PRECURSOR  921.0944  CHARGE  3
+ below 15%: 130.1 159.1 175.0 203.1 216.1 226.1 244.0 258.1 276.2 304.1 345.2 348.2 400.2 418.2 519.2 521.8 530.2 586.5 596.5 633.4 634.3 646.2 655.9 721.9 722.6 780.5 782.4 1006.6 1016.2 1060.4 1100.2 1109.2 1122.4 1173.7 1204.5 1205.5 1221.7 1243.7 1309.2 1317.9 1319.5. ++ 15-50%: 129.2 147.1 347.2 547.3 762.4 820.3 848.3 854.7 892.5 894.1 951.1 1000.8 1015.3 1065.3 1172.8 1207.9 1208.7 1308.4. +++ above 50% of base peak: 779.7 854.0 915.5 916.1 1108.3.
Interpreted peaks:
147.1  y1
276.2  y2
347.2  y3
519.2  y5
633.4  y6
762.4  y7
1060.4  y10
721.9  y13^2+
779.7  y14^2+
894.1  y16^2+
596.5  y16^3+
1015.3  y18^2+
1108.3  y19^2+
1172.8  y20^2+
782.4  y20^3+
820.3  y21^3+
854.0  y22^3+
203.1  b2
304.1  b3
418.2  b4
547.3  b5
1204.5  b10
1319.5  b11
951.1  b16^2+
1000.8  b17^2+
1065.3  b18^2+
1122.4  b19^2+
1207.9  b21^2+
1243.7  b22^2+
1308.4  b23^2+
129.2  y1-H2O
400.2  b4-H2O
530.2  b5-NH3
175.0  a2
159.1  imm W
634.3  y6 M+1
1205.5  b10 M+1
Call: SDTNEWNKNDDRLLQAVENGDAEK, probability 99%
Elemental formula: C113H177N35O46
Theoretical neutral mass: 2760.2587 Da
Mass error: +1.0 ppm
Share of listed intensity explained: 59%
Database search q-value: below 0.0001
Source protein: Ankycorbin (Rai14, Q9EP71)
Measured neutral mass: 2760.261 Da
Order not shown by the fragments: S1-D2, N7-K8, N9-D10, R12-L14, Q15-A16, G20-D21

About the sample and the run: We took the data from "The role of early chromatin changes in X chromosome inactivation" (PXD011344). Source species: Mus musculus. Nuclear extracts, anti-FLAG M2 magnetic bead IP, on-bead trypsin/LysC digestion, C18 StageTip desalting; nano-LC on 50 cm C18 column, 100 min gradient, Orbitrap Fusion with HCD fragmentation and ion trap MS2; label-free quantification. Sample conditions: strain: TX1072 female embryonic stem cell line or derived clone; material: embryonic stem cell nuclear extract; extract: anti-FLAG immunoprecipitation, on-bead digest. The protease used was trypsin. Mass spectrometer: Orbitrap Fusion. Fragmentation method: HCD. Fragment tolerance: 0.5 m/z.